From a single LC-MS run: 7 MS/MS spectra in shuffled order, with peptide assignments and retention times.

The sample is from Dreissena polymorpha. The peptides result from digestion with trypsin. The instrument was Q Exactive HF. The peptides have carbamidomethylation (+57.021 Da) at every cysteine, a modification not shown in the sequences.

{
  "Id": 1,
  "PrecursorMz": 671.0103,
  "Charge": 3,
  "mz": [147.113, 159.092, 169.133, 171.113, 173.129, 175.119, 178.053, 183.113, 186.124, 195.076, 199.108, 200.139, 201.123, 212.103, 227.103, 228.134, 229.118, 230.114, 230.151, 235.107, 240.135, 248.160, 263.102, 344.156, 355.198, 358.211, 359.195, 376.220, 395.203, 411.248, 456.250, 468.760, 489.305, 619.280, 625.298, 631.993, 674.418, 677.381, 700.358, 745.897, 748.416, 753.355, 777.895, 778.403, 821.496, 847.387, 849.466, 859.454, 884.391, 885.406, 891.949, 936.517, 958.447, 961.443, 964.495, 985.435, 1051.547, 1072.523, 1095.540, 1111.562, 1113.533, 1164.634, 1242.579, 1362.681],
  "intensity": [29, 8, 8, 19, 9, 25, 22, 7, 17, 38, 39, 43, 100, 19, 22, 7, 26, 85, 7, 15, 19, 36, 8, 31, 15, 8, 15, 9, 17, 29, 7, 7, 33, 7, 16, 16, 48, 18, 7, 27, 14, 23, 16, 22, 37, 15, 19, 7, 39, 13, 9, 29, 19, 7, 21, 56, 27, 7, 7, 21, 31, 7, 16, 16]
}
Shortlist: {"TQNIKDM[+15.9949]LDDFGKLQTK": "99%"}
Ions assigned:
ion	m/z
y(1)	147.113
b(2)-H2O	212.103
b(2)	230.114
y(2)-H2O	230.151
y(2)	248.160
b(3)	344.156
y(3)-H2O	358.211
y(3)-NH3	359.195
y(3)	376.220
y(7)^2	411.248
y(8)^2	468.760
y(4)	489.305
y(6)	674.418
b(6)	700.358
y(13)-CH4SO^2	745.897
b(13)-NH3^2	753.355
y(13)^2	777.895
y(13)^2+i	778.403
y(7)	821.496
b(7)	847.387
y(8)	936.517
y(9)	1051.547
y(10)	1164.634
y(12)-CH4SO	1362.681
Probably co-isolated: DIFDTASIDKSK, charge 2, m/z 670.34; its peaks: b(2) 229.118, y(6) 677.381, y(7) 748.416, y(8) 849.466, y(9) 964.495, y(10) 1111.562
Eluted at 52.8 min

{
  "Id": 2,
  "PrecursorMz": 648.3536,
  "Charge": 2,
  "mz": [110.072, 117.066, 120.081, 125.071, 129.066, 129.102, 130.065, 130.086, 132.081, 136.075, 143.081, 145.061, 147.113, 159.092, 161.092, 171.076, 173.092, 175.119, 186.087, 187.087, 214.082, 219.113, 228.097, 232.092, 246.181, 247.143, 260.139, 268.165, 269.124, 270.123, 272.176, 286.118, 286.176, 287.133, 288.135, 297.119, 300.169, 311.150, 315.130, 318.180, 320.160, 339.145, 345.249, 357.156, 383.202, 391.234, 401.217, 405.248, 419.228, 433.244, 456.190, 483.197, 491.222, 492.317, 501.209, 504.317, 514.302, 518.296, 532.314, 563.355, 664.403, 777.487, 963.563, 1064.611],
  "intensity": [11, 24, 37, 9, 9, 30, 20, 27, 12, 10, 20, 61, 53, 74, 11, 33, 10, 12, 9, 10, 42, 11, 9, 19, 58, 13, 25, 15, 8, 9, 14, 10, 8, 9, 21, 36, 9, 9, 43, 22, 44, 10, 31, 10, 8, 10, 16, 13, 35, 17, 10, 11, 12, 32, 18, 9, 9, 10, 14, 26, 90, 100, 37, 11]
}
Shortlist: {"SGSTWLTAFVVK": "99%"}
Ions assigned:
ion	m/z
a(2)	117.066
Imm-F	120.081
y(1)-H2O	129.102
y(1)-NH3	130.086
b(2)	145.061
y(1)	147.113
Imm-W	159.092
int(TA)	173.092
b(3)-H2O	214.082
int(AF)	219.113
b(3)	232.092
y(2)	246.181
int(FV)	247.143
int(TW-CO)	260.139
int(LTA-H2O)	268.165
int(TW-H2O)	270.123
int(WL-CO)	272.176
int(LTA)	286.176
int(TW)	288.135
int(WL)	300.169
b(4)-H2O	315.130
int(AFV)	318.180
int(TAF)	320.160
y(3)	345.249
int(TWL)	401.217
int(TAFV)	419.228
int(LTAF)	433.244
y(4)	492.317
b(5)-H2O	501.209
y(5)	563.355
y(6)	664.403
y(7)	777.487
y(8)	963.563
y(9)	1064.611
Eluted at 79.9 min

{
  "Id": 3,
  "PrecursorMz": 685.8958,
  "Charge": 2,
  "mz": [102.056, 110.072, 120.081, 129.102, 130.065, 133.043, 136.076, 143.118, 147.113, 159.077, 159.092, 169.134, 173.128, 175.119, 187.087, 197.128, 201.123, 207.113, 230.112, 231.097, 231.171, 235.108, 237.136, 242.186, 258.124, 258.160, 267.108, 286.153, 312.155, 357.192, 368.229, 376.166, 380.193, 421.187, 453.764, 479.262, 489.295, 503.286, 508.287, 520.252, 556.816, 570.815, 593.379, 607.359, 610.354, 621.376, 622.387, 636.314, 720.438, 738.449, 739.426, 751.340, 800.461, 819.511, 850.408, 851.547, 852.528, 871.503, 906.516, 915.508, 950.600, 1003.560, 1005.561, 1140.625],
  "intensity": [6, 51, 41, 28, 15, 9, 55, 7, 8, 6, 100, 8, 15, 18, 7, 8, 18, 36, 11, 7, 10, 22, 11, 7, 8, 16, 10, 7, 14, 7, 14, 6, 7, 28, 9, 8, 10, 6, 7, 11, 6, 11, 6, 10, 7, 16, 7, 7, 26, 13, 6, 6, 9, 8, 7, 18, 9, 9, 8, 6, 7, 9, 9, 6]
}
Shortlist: {"YAWVLKLEHVL": "99%"}
Ions assigned:
ion	m/z
Imm-E	102.056
Imm-H	110.072
Imm-Y	136.076
Imm-W	159.092
a(2)	207.113
y(2)	231.171
b(2)	235.108
int(HV)	237.136
int(LK)	242.186
int(AW)	258.124
int(WV-CO)	258.160
int(EH)	267.108
int(WV)	286.153
int(AWV)	357.192
y(3)	368.229
int(LEH)	380.193
b(3)	421.187
y(4)-H2O	479.262
int(KLEH)	508.287
b(4)	520.252
b(9)^2	570.815
y(5)	610.354
y(6)-H2O	720.438
y(6)	738.449
y(8)	950.600
b(8)	1003.560
b(9)	1140.625
Eluted at 77.9 min

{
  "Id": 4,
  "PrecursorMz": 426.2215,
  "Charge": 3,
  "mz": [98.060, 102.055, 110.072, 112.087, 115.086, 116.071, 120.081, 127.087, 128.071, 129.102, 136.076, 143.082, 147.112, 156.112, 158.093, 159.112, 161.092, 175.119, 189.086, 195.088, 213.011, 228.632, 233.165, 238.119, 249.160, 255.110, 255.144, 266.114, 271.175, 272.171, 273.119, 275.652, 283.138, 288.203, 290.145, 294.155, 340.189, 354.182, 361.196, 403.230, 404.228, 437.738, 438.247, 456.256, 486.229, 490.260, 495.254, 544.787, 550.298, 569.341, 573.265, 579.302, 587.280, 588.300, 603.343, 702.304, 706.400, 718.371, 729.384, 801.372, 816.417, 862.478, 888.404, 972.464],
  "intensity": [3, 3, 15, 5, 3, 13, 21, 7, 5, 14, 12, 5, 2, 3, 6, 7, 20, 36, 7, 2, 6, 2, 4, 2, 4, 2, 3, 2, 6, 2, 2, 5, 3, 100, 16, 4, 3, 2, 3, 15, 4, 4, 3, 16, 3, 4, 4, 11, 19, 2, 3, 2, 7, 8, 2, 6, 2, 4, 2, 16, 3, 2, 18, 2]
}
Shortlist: {"TSVDRDISDIR": "99%"}
Ions assigned:
ion	m/z
Imm-R-NH3	112.087
y(1)-NH3	158.093
a(2)	161.092
y(1)	175.119
b(2)	189.086
y(2)-NH3	271.175
y(2)	288.203
y(3)	403.230
y(7)^2	437.738
b(9)-H2O^2	486.229
y(4)	490.260
y(8)^2	495.254
y(9)^2	544.787
y(10)-H2O^2	579.302
y(10)^2	588.300
y(5)	603.343
y(6)	718.371
y(8)-NH3	972.464
Eluted at 34.8 min

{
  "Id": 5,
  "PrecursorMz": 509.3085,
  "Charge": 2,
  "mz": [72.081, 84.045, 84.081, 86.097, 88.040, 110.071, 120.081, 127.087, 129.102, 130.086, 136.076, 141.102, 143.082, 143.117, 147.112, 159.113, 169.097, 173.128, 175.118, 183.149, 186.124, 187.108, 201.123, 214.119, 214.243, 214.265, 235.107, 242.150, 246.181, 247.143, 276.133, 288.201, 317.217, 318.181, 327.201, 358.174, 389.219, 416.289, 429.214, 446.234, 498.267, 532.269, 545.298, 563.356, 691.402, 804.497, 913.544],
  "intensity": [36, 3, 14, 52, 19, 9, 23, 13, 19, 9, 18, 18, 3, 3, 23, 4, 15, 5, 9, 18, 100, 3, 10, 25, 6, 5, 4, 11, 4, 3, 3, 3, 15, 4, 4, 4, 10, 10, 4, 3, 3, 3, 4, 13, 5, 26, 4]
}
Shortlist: {"NVLQFVAVK": "99%"}
Ions assigned:
ion	m/z
Imm-V	72.081
Imm-Q-NH3	84.045
Imm-K-NH3	84.081
Imm-L/I	86.097
Imm-F	120.081
y(1)-H2O	129.102
y(1)-NH3	130.086
y(1)	147.112
a(2)	186.124
b(2)	214.119
int(LQ)	242.150
y(2)	246.181
int(FV)	247.143
int(QF)	276.133
y(3)	317.217
int(FVA)	318.181
b(3)	327.201
int(LQF)	389.219
y(4)	416.289
y(5)	563.356
y(7)	804.497
Eluted at 66.2 min

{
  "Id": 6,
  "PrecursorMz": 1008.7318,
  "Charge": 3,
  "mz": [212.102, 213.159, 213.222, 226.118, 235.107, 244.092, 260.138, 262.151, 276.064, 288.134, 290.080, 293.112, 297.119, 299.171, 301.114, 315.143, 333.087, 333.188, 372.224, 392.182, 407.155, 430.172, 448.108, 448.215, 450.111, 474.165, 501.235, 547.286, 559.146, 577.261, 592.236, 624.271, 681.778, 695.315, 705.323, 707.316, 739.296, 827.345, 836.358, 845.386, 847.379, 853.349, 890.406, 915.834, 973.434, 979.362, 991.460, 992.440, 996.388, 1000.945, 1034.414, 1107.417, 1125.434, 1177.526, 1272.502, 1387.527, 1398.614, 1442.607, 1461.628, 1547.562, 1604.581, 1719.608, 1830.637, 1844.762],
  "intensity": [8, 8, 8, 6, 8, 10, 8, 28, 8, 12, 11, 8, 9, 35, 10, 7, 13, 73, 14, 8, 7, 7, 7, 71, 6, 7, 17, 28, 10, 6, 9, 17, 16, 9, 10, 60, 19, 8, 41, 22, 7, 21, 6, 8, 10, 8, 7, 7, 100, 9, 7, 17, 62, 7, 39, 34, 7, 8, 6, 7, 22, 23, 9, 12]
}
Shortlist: {"GQIYDQGQTWQDGCDFECECVDASR": "99%"}
Ions assigned:
ion	m/z
int(DQ)	244.092
int(TW-CO)	260.138
y(2)	262.151
int(CD)	276.064
int(TW)	288.134
int(EC)	290.080
b(3)	299.171
int(DQG)	301.114
int(DGC)	333.087
y(3)	333.188
int(IYD)	392.182
int(YDQ)	407.155
int(WQD)	430.172
y(4)	448.215
int(CEC)	450.111
y(5)	547.286
b(5)	577.261
b(6)	705.323
y(6)	707.316
y(7)	836.358
b(8)	890.406
b(9)-H2O	973.434
y(8)-NH3	979.362
y(8)	996.388
y(9)-H2O	1107.417
y(9)	1125.434
b(10)	1177.526
y(10)	1272.502
y(11)	1387.527
y(12)	1547.562
y(13)	1604.581
y(14)	1719.608
y(15)-NH3	1830.637
Eluted at 66.4 min

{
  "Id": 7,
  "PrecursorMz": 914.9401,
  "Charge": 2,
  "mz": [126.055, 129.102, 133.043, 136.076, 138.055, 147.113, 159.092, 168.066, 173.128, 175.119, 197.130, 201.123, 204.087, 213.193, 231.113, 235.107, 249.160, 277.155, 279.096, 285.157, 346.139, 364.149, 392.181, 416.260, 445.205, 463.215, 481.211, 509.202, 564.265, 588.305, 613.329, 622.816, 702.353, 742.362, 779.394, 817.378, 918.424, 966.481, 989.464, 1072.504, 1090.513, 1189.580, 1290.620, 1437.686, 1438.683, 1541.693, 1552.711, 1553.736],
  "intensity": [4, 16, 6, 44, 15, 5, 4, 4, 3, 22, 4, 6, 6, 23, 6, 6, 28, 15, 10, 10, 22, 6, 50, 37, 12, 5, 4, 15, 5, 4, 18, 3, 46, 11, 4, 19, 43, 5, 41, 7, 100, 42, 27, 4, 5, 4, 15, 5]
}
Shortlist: {"LYDFTVTATDNGDIQR": "99%"}
Ions assigned:
ion	m/z
Imm-Y	136.076
int(TV-CO)	173.128
y(1)	175.119
int(TV)	201.123
a(2)	249.160
b(2)	277.155
int(YD)	279.096
int(DFT-H2O)	346.139
int(DFT)	364.149
b(3)	392.181
y(3)	416.260
int(DFTV)	463.215
y(5)	588.305
y(6)	702.353
y(7)	817.378
y(8)	918.424
y(9)	989.464
y(10)-H2O	1072.504
y(10)	1090.513
y(11)	1189.580
y(12)	1290.620
y(13)	1437.686
y(13)+i	1438.683
y(14)	1552.711
Eluted at 65.9 min